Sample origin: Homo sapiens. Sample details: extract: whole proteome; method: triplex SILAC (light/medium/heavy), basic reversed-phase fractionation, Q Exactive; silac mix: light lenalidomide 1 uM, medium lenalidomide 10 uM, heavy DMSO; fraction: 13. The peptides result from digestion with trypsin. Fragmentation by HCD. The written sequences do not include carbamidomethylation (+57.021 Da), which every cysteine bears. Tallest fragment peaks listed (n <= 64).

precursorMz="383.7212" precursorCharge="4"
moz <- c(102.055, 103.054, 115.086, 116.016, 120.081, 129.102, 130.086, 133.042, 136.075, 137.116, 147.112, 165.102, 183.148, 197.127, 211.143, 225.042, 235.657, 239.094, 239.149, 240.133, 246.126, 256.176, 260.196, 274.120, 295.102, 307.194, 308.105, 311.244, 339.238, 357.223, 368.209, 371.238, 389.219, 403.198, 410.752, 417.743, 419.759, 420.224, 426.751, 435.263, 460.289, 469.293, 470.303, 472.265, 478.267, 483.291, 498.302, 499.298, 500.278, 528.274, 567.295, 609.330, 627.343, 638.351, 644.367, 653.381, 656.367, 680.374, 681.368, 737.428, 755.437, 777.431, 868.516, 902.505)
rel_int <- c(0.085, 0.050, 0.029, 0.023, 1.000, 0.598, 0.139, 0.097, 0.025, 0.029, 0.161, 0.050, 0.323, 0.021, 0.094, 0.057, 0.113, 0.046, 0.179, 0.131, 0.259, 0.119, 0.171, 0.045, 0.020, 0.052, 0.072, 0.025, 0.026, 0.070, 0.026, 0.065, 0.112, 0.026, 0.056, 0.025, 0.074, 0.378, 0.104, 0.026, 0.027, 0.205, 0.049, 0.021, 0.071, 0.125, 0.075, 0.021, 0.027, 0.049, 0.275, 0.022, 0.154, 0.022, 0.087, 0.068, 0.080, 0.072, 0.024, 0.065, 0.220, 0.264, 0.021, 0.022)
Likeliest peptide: VRELEKPIFCLK
Chance of being right: 99%
PTMs: only the fixed ones
Formula: C70H118N18O18S
Backbone bonds with an ion: 10 of 11
Organism: Homo sapiens
Neutral mass: 1530.856 Da
Fragment annotation: 120.081 b(2)-NH3++ | 129.102 y(1)-H2O | 420.224 y(3) | 183.148 PI-CO internal | 567.295 y(4) | 777.431 y(6) | 246.126 CL-CO internal | 755.437 b(6) | 239.149 b(2)-NH3 | 260.196 y(2) | 147.112 y(1) | 627.343 b(5) | 130.086 y(1)-NH3 | 483.291 b(8)++ | 256.176 b(2) | 389.219 y(6)++ | 426.751 b(7)++ | 133.042 immonium C(cam) | 211.143 PI internal | 102.055 immonium E | 498.302 b(4) | 308.105 FC internal | 680.374 y(5) | 478.267 y(11)+++ | 357.223 a(3) | 737.428 b(6)-H2O | 528.274 RELE internal | 274.120 CL internal | 339.238 KPI internal | 403.198 y(3)-NH3 | 417.743 b(7)-H2O++ | 609.330 b(5)-H2O